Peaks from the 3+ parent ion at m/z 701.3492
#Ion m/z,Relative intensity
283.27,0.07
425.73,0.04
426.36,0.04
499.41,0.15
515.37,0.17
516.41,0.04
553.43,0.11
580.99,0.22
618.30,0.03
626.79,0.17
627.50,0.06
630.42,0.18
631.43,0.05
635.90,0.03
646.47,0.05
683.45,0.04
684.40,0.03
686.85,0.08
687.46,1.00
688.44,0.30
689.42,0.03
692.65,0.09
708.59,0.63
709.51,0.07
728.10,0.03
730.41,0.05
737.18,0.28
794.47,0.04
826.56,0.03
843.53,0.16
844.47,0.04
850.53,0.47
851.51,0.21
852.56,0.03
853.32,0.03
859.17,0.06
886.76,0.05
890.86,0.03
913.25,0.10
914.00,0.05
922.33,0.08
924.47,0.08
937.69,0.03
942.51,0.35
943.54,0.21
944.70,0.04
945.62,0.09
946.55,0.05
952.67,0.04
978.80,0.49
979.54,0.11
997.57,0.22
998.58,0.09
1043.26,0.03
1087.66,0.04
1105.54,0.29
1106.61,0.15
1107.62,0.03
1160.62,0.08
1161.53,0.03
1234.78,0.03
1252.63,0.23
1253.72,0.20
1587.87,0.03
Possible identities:
* VLDDGTELVYFYGDPSALK | secure
Modifications: none
Elemental formula: C97H144N20O32
Mass error: +0.1 ppm
Matched intensity: 87%
Measured neutral mass: 2101.026 Da
Fragment matches:
| m/z | ion |
|---|---|
| 425.73 | y8++ |
| 499.41 | y9++ |
| 515.37 | y5 |
| 516.41 | y5 isotope |
| 553.43 | b10++ |
| 580.99 | y10++ |
| 626.79 | b11++ |
| 630.42 | y6 |
| 631.43 | y6 isotope |
| 686.85 | y12++ |
| 687.46 | y7 |
| 688.44 | y7 isotope |
| 708.59 | b12++ |
| 728.10 | b13-H2O++ |
| 730.41 | b7 |
| 737.18 | b13++ |
| 794.47 | b14++ |
| 843.53 | b8 |
| 844.47 | b8 isotope |
| 850.53 | y8 |
| 851.51 | y8 isotope |
| 913.25 | b17-H2O++ |
| 922.33 | b17++ |
| 924.47 | b9-H2O |
| 942.51 | b9 |
| 943.54 | b9 isotope |
| 945.62 | y17++ |
| 978.80 | b18++ |
| 979.54 | y9-H2O |
| 997.57 | y9 |
| 998.58 | y9 isotope |
| 1087.66 | b10-H2O |
| 1105.54 | b10 |
| 1106.61 | b10 isotope |
| 1160.62 | y10 |
| 1161.53 | y10 isotope |
| 1252.63 | b11 |
| 1253.72 | b11 isotope |
| 1587.87 | b14 |

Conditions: Organisms in this study: Bathymodiolus thermophilus and Bathymodiolus azoricus. The sample: material: gill tissue. The proteins were cleaved with trypsin. Fragment tolerance: 0.5 m/z.